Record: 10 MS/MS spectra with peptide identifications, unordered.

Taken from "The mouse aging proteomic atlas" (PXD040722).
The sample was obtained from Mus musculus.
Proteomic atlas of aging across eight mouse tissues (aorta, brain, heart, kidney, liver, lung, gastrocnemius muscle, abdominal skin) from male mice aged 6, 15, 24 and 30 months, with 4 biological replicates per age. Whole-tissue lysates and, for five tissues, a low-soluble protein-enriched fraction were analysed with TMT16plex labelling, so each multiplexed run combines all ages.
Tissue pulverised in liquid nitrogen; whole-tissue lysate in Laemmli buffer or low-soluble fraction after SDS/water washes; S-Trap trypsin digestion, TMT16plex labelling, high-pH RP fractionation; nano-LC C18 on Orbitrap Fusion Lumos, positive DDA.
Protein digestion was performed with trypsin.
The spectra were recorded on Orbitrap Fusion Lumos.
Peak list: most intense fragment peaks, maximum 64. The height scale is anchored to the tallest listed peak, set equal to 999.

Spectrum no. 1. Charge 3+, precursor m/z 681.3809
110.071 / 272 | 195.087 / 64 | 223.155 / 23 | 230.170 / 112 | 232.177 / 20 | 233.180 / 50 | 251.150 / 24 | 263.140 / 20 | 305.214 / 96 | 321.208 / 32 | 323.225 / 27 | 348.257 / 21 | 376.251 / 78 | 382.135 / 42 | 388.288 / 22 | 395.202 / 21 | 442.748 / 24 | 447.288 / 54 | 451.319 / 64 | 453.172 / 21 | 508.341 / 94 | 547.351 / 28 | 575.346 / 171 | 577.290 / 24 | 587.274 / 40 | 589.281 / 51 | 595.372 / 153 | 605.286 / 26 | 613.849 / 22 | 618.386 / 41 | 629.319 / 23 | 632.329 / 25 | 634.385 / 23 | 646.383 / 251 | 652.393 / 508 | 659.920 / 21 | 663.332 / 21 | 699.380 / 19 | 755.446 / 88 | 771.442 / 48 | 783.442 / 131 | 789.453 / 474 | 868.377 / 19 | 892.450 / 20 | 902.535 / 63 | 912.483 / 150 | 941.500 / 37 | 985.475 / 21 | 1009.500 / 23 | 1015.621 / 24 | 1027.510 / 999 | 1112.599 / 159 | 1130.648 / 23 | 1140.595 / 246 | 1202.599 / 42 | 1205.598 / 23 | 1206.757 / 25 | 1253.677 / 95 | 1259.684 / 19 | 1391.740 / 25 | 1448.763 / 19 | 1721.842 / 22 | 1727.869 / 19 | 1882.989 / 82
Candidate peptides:
1. [TMTpro]-AAQAHEDIIHGSGK[TMTpro] | very strong, 99%
Backbone bonds with an ion: 13 of 13 | Organism: Mus musculus
Ions assigned: 110.071: imm(H) | 195.087: int(HG) | 223.155: int(IH-CO) | 251.150: int(IH) | 305.214: intact tag | 348.257: a1 | 376.251: b1 | 382.135: int(HED) | 395.202: int(IHGS) | 447.288: b2 | 451.319: y1 | 453.172: int(AHED) | 508.341: y2 | 547.351: a3 | 575.346: b3 | 595.372: y3 | 618.386: a4 | 634.385: y4-H2O | 646.383: b4 | 652.393: y4 | 755.446: a5 | 771.442: y5-H2O | 783.442: b5 | 789.453: y5 | 902.535: y6 | 912.483: b6 | 1009.500: b7-H2O | 1015.621: y7 | 1027.510: b7 | 1112.599: a8 | 1130.648: y8 | 1140.595: b8 | 1253.677: b9 | 1259.684: y9

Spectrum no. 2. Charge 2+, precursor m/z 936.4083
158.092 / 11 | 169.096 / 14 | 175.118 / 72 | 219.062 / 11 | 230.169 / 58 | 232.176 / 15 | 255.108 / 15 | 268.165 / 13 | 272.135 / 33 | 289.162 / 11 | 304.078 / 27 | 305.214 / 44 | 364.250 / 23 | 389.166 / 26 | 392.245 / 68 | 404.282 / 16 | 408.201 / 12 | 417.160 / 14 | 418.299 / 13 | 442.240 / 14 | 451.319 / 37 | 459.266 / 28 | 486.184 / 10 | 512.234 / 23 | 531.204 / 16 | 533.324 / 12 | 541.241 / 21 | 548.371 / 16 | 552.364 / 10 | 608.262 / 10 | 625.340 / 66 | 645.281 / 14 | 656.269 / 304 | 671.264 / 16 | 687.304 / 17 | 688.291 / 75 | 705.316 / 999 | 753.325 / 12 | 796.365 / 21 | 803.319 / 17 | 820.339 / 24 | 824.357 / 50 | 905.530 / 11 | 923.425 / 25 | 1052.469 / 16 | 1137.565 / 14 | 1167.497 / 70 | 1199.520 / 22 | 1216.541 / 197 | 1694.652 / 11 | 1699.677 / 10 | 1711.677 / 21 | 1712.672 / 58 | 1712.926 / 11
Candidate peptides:
1. [+304.2071]-SC[+45.9877]DPAVEDPC[+45.9877]GLNR | strong, 90%
Organism: Mus musculus
Ions assigned: 158.092: y1-NH3 | 169.096: int(PA) | 175.118: y1 | 268.165: int(PAV) | 272.135: y2-NH3 | 289.162: y2 | 304.078: int(PC[+45.9877]G) | 305.214: intact tag | 364.250: a1 | 392.245: b1 | 417.160: int(PC[+45.9877]GL) | 442.240: y4-NH3 | 459.266: y4 | 512.234: int(PAVED) | 531.204: int(PC[+45.9877]GLN) | 541.241: b2 | 608.262: y5 | 656.269: b3 | 688.291: y6-NH3 | 705.316: y6 | 753.325: b4 | 796.365: a5 | 803.319: y7-NH3 | 820.339: y7 | 824.357: b5 | 923.425: b6 | 1052.469: b7 | 1167.497: b8 | 1199.520: y11-NH3 | 1216.541: y11

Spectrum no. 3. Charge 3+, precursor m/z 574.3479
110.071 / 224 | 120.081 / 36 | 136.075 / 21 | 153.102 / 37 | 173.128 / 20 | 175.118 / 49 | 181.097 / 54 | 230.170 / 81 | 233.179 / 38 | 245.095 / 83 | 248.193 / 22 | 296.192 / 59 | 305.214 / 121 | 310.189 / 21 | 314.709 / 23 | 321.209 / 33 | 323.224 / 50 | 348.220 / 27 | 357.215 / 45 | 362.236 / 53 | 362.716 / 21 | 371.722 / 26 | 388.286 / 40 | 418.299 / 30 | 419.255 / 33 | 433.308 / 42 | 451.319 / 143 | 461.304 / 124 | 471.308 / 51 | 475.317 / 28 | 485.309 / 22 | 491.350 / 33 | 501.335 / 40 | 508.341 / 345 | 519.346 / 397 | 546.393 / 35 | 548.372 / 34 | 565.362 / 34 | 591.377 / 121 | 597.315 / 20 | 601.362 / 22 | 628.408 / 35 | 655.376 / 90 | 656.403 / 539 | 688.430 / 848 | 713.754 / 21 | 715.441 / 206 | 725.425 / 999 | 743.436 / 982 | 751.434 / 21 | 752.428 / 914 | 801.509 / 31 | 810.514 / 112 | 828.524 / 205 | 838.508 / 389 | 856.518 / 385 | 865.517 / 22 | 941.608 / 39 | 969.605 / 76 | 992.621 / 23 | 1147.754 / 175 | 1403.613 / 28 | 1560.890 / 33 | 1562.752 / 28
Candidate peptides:
1. [TMTpro]-TIHSLIPM[Oxidation]GK[TMTpro] | very strong, 99%
Backbone bonds with an ion: 8 of 9 | Organism: Mus musculus
Ions assigned: 110.071: imm(H) | 245.095: int(PM[Oxidation]) | 305.214: intact tag | 433.308: y1-H2O | 451.319: y1 | 485.309: b6++ | 491.350: a2 | 501.335: b2-H2O | 508.341: y2 | 519.346: b2 | 591.377: y3-CH4SO | 628.408: a3 | 655.376: y3 | 656.403: b3 | 688.430: y4-CH4SO | 715.441: a4 | 725.425: b4-H2O | 743.436: b4 | 752.428: y4 | 801.509: y5-CH4SO | 828.524: a5 | 838.508: b5-H2O | 856.518: b5 | 865.517: y5 | 941.608: a6 | 969.605: b6

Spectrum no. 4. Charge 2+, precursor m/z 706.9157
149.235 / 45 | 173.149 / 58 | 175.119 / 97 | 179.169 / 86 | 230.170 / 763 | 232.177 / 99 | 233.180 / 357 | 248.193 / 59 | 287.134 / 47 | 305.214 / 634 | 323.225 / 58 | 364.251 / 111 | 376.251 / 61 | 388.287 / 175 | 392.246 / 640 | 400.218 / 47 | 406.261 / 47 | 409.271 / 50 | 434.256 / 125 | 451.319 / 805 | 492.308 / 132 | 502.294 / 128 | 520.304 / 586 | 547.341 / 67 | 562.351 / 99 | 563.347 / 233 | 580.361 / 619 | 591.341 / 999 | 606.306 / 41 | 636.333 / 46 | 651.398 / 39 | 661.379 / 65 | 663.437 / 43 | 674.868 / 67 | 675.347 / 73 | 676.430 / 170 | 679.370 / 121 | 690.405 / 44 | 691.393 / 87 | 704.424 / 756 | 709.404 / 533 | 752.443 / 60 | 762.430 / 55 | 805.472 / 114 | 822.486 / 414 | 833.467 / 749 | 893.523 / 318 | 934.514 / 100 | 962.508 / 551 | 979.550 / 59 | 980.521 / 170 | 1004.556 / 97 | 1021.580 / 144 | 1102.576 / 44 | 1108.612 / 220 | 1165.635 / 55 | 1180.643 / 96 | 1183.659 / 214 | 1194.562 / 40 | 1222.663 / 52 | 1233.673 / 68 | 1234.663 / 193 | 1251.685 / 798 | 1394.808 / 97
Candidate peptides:
1. [TMTpro]-ELNTAEK[TMTpro] | strong, 90%
2. [TMTpro]-SLQEAEK[TMTpro] | very weak, 10%
The evidence is split between these peptides.
Backbone bonds with an ion: 6 of 6 | Organism: Mus musculus
Ions assigned for the first candidate: 287.134: int(NTA) | 305.214: intact tag | 400.218: int(LNTA) | 406.261: a1 | 434.256: b1 | 451.319: y1 | 547.341: b2 | 562.351: y2-H2O | 580.361: y2 | 651.398: y3 | 661.379: b3 | 752.443: y4 | 762.430: b4 | 805.472: a5 | 833.467: b5 | 934.514: a6 | 962.508: b6

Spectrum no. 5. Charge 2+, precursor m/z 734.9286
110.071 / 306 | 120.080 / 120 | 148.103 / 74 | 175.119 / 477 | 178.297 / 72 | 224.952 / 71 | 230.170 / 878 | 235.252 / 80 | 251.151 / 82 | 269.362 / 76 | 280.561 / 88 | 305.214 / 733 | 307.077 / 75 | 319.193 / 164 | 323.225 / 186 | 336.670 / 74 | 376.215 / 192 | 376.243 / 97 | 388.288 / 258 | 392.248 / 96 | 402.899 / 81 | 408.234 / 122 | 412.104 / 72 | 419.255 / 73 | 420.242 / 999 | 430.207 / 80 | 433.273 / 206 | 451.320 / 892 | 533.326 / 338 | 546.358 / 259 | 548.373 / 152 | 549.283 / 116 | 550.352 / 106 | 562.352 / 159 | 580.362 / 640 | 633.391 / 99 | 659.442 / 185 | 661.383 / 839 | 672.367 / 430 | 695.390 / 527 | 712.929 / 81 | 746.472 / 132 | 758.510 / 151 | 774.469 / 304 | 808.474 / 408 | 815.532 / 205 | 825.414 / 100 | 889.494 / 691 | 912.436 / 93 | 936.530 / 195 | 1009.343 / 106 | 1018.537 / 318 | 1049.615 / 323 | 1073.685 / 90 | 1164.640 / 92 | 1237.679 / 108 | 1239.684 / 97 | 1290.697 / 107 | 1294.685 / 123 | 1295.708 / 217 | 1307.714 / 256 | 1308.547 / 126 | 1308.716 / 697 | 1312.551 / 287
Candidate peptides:
1. [TMTpro]-DLQLDEK[TMTpro] | very strong, 99%
Backbone bonds with an ion: 6 of 6 | Organism: Mus musculus
Ions assigned: 305.214: intact tag | 392.248: a1 | 420.242: b1 | 451.320: y1 | 533.326: b2 | 562.352: y2-H2O | 580.362: y2 | 633.391: a3 | 661.383: b3 | 695.390: y3 | 746.472: a4 | 774.469: b4 | 808.474: y4 | 889.494: b5 | 936.530: y5 | 1018.537: b6 | 1049.615: y6

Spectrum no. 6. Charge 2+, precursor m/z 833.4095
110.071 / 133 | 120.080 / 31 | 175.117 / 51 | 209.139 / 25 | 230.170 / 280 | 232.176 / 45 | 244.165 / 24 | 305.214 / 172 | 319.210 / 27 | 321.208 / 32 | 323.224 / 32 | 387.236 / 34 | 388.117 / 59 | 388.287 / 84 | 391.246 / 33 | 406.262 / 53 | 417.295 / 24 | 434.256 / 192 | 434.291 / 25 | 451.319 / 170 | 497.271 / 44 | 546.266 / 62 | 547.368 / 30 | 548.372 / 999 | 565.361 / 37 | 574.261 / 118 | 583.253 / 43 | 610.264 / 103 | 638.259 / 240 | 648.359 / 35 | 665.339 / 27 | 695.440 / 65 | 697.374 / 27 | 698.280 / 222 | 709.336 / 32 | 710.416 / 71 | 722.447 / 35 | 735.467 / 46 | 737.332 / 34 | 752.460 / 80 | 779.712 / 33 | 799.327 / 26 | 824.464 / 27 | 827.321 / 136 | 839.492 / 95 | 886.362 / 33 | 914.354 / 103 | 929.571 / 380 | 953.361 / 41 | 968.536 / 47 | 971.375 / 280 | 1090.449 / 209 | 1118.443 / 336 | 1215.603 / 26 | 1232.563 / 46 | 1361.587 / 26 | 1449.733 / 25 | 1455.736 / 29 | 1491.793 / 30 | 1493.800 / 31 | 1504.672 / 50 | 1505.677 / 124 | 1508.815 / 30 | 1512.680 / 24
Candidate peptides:
1. [+304.2071]-EC[+45.9877]DESGFPK[+304.2071] | strong, 90%
Organism: Mus musculus
Ions assigned: 120.080: imm(F) | 305.214: intact tag | 406.262: a1 | 434.256: b1 | 434.291: y1-NH3 | 451.319: y1 | 548.372: y2 | 583.253: b2 | 695.440: y3 | 698.280: b3 | 752.460: y4 | 799.327: a4 | 827.321: b4 | 839.492: y5 | 886.362: a5 | 914.354: b5 | 953.361: b6-H2O | 968.536: y6 | 971.375: b6 | 1090.449: a7 | 1118.443: b7 | 1232.563: y8

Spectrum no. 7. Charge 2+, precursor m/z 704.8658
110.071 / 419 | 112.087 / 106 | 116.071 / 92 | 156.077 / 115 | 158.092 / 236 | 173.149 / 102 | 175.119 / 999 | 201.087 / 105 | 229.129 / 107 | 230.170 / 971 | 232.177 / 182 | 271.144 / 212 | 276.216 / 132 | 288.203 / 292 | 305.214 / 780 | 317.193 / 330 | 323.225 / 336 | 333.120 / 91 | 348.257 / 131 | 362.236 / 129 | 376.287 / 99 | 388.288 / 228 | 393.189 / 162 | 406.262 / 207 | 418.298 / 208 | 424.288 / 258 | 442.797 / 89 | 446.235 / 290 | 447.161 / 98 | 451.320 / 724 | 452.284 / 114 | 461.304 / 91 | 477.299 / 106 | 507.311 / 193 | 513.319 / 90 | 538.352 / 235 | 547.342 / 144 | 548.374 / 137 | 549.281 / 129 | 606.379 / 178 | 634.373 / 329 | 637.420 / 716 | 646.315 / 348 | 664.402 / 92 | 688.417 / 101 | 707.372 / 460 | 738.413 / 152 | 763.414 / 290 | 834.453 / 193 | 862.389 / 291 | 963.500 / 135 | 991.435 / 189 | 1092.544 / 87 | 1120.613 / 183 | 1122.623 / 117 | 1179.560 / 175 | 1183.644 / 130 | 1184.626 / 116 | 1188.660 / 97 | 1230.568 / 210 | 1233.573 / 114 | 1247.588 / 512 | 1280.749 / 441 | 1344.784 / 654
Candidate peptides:
1. [TMTpro]-LESEAEEAAR | very strong, 99%
Backbone bonds with an ion: 8 of 9 | Organism: Mus musculus
Ions assigned: 112.087: imm(R-NH3) | 158.092: y1-NH3 | 175.119: y1 | 229.129: y2-NH3 | 305.214: intact tag | 317.193: y3 | 418.298: b1 | 446.235: y4 | 547.342: b2 | 606.379: a3 | 634.373: b3 | 646.315: y6 | 763.414: b4 | 834.453: b5 | 862.389: y8 | 963.500: b6 | 991.435: y9 | 1092.544: b7

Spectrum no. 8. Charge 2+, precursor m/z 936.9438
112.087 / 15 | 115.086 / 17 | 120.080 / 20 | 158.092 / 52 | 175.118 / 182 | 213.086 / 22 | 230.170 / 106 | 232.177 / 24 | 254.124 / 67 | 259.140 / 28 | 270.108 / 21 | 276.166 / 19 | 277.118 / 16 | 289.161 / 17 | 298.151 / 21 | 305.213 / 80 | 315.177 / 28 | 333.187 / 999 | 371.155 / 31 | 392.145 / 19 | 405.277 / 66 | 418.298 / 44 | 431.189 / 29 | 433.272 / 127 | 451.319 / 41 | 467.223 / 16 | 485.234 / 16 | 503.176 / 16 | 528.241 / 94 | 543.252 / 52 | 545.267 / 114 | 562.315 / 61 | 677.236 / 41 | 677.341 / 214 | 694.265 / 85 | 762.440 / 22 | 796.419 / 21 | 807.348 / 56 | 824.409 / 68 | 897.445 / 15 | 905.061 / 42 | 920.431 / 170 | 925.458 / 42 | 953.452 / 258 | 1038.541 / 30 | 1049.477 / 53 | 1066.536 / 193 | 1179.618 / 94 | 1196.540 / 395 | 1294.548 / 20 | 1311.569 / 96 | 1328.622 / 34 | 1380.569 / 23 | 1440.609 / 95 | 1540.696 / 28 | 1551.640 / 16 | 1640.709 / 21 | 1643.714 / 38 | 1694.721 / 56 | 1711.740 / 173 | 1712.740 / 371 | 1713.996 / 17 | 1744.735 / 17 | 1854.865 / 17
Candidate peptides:
1. [+304.2071]-QEDFELLC[+45.9877]PDGTR | strong, 90%
Ions assigned: 112.087: imm(R-NH3) | 120.080: imm(F) | 158.092: y1-NH3 | 175.118: y1 | 213.086: int(PD) | 259.140: y2-NH3 | 270.108: int(PDG) | 276.166: y2 | 277.118: int(FE) | 305.213: intact tag | 315.177: y3-H2O | 333.187: y3 | 371.155: int(PDGT) | 392.145: int(EDF) | 405.277: a1 | 431.189: y4-NH3 | 433.272: b1 | 528.241: y5-NH3 | 545.267: y5 | 562.315: b2 | 677.236: y6-NH3 | 677.341: b3 | 694.265: y6 | 796.419: a4 | 807.348: y7 | 824.409: b4 | 920.431: y8 | 925.458: a5 | 953.452: b5 | 1038.541: a6 | 1049.477: y9 | 1066.536: b6 | 1179.618: b7 | 1196.540: y10 | 1294.548: y11-NH3 | 1311.569: y11 | 1328.622: b8 | 1440.609: y12 | 1540.696: b10

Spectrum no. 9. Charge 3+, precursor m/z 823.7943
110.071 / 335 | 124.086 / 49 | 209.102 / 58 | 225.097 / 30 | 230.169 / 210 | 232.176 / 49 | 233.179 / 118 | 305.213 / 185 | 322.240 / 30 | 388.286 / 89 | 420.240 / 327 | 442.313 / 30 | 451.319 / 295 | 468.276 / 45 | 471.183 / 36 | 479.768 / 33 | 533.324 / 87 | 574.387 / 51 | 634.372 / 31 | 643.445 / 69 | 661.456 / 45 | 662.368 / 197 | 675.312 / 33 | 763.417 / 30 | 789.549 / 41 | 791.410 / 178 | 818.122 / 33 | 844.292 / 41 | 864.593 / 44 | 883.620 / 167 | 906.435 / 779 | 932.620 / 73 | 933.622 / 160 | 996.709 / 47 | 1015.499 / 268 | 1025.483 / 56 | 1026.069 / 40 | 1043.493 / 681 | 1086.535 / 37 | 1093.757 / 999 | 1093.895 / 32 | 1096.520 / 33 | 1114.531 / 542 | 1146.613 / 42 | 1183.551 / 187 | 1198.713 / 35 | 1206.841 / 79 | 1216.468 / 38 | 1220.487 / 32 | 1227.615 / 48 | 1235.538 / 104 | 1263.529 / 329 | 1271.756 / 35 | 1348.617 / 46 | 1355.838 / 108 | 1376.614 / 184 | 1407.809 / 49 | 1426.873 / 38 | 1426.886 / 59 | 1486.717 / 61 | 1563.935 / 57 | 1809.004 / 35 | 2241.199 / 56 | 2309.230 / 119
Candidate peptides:
1. [+304.2071]-DLEEDHAC[+45.9877]IPIK[+304.2071]K[+304.2071] | strong, 90%
Organism: Mus musculus
Ions assigned: 110.071: imm(H) | 209.102: int(HA) | 305.213: intact tag | 420.240: b1 | 442.313: y2++ | 451.319: y1 | 471.183: int(HAC[+45.9877]I) | 533.324: b2 | 634.372: a3 | 643.445: int(PIK[+304.2071]) | 662.368: b3 | 763.417: a4 | 791.410: b4 | 818.122: p-NH3+++ | 883.620: y2 | 906.435: b5 | 996.709: y3 | 1015.499: a6 | 1025.483: b6-H2O | 1043.493: b6 | 1086.535: a7 | 1093.757: y4 | 1096.520: b7-H2O | 1114.531: b7 | 1206.841: y5 | 1235.538: a8 | 1263.529: b8 | 1348.617: a9 | 1355.838: y6 | 1376.614: b9 | 1426.873: y7 | 1563.935: y8

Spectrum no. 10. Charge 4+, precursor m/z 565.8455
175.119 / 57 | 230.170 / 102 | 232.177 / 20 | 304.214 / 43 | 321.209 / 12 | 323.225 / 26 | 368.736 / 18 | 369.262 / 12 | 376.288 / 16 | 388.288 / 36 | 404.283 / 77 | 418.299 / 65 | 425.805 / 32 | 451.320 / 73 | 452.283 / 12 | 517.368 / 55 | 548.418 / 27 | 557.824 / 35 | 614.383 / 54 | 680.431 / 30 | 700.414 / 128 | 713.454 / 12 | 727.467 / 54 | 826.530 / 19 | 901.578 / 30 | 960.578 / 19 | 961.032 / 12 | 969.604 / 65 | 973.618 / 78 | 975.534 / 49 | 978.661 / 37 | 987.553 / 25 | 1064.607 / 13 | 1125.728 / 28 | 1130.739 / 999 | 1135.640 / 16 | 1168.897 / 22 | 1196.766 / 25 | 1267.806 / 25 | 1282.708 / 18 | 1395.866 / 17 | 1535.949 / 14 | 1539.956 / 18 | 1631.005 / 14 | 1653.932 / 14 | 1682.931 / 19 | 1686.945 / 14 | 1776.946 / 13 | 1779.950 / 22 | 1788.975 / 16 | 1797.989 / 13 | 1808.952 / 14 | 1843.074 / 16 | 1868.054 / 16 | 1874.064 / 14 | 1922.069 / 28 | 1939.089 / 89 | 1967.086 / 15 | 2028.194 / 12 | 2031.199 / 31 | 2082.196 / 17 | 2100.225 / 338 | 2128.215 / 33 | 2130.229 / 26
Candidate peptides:
1. [TMTpro]-IK[TMTpro]QFAAQEEK[TMTpro]R | strong, 90%
Backbone bonds with an ion: 10 of 10 | Organism: Mus musculus
Ions assigned: 175.119: y1 | 304.214: y2++ | 368.736: y3++ | 418.299: b1 | 425.805: b2++ | 978.661: b3 | 1064.607: y6 | 1125.728: b4 | 1135.640: y7 | 1196.766: b5 | 1267.806: b6 | 1282.708: y8 | 1395.866: b7 | 1653.932: b9 | 1843.074: y10